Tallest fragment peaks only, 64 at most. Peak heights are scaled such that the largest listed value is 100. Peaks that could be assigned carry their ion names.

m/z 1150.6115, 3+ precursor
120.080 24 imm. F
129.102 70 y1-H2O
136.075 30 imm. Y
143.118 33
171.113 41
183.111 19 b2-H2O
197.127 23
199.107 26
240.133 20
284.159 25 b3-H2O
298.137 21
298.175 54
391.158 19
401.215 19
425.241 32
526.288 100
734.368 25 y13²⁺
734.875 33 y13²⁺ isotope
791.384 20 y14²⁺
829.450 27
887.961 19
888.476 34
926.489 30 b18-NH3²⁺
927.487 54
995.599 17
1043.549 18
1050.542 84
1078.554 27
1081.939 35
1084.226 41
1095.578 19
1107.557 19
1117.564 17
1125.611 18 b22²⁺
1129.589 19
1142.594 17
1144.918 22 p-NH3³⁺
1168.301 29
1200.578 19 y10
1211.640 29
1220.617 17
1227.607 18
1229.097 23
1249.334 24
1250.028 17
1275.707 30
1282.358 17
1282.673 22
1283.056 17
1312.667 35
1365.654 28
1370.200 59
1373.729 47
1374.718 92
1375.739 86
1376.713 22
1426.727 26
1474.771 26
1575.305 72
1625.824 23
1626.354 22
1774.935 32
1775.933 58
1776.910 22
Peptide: VTTPEAISIVERTLSGTINPGLVQMFRDYGGK 60%
Precursor neutral mass: 3448.813 Da

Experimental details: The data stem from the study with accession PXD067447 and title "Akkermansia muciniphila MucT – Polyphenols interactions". This one is from Akkermansia muciniphila ATCC BAA-835. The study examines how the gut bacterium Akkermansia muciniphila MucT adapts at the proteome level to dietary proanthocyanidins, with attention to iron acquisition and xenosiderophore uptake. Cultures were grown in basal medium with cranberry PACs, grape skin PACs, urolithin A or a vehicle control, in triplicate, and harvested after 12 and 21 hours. Conditions of this sample: strain: MucT (ATCC BAA-835); material: cells; medium: basal medium; treatment: vehicle control; time: 21 h. Digestion of the proteins employed trypsin. Instrument: Orbitrap Exploris 480, HCD.